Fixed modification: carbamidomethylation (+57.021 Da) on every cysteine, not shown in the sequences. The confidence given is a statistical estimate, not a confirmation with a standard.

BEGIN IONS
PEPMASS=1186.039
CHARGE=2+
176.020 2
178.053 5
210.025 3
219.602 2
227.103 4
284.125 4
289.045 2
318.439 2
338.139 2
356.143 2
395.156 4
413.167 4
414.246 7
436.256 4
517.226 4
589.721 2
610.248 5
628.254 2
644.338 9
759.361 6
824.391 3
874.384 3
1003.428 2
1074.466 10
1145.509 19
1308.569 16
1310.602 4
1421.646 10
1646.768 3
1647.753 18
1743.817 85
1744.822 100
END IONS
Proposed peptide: GPEESQPPQLYAAEDDETPAAR
Confidence: high
Calculated mass: 2370.0612 Da | Explained intensity: 86% | Bond coverage: 13 of 21 | From protein: Exosome complex component MTR3 (Exosc6, Q8BTW3) | Residues: 10-31 | Protein's organism: Mus musculus
Peak assignments:
| m/z | ion |
|---|---|
| 227.103 | internal PE |
| 284.125 | b3 |
| 356.143 | internal PEE |
| 395.156 | b4-H2O |
| 413.167 | b4 |
| 414.246 | y4 |
| 436.256 | internal PPQL |
| 610.248 | b6-H2O |
| 628.254 | b6 |
| 644.338 | y6 |
| 759.361 | y7 |
| 874.384 | y8 |
| 1003.428 | y9 |
| 1074.466 | y10 |
| 1145.509 | y11 |
| 1308.569 | y12 |
| 1421.646 | y13 |
| 1646.768 | y15 |
| 1743.817 | y16 |
| 1744.822 | y16 isotope |

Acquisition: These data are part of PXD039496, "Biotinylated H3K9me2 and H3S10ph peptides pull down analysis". The specimen is from Mus musculus. Experimental condition: strain: EGFP-SSC cell line; material: spermatogonial stem cell lysate; treatment: H3K9me2 peptide bait; time: 48 h differentiation co-culture; extract: biotin-streptavidin peptide pull-down, on-bead digest. enzyme=trypsin. For these measurements the instrument was Orbitrap Fusion Lumos. Where isotope peaks gave a fragment's charge, it was converted to its singly charged m/z.